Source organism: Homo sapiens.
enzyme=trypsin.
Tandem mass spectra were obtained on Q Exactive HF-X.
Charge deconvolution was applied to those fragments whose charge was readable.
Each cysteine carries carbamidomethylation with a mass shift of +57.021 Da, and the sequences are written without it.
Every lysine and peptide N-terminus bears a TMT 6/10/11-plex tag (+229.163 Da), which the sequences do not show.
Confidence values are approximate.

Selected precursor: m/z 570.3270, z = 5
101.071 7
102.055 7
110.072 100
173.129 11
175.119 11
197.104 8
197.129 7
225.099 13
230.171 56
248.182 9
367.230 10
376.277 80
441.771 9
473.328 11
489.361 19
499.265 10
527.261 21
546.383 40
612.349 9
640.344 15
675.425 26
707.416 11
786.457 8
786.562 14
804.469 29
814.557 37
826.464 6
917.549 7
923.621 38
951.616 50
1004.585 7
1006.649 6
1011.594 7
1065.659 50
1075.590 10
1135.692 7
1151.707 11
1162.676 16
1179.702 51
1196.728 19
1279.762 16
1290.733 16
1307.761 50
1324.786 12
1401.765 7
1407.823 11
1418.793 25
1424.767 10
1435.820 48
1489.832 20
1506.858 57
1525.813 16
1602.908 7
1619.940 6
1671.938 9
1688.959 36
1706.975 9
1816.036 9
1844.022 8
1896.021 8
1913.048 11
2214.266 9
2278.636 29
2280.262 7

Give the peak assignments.
y1 +K at 376.277; y2 +L at 489.361; y3 +G at 546.383; y4 +E at 675.425; y5 +E at 804.469; y6 +I at 917.549; y7 +S at 1004.585; b3 +INK at 814.557; b4 +H at 951.616; b5 +N at 1065.659; b6 +N at 1179.702; b7 +Q at 1307.761; b8 +Q at 1435.820; b9 +A at 1506.858; b10 +L at 1619.940; b11 +S at 1706.975; b12 +H at 1844.022; y5-H2O at 786.457; b6-NH3 at 1162.676; b7-NH3 at 1290.733; b8-NH3 at 1418.793; b9-NH3 at 1489.832; b10-NH3 at 1602.908; b11-H2O at 1688.959; b13-H2O at 1913.048; a3 at 786.562; a4 at 923.621; a6 at 1151.707; a7 at 1279.762; a8 at 1407.823; a12 at 1816.036; internal-SH-CO at 197.104; internal-SH at 225.099; imm Q at 101.071; imm E at 102.055; imm H at 110.072; intact tag at 230.171

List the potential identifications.
INKHNNQQALSHSIEEGLK (0.99)

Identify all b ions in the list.
b3, b4, b5, b6, b7, b8, b9, b10, b11 and b12.

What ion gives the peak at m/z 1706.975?
The identity of the m/z 1706.975 peak is b11: the first 11 residues (INKHNNQQALS), charge 1+.

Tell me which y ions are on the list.
y1, y2, y3, y4, y5, y6 and y7.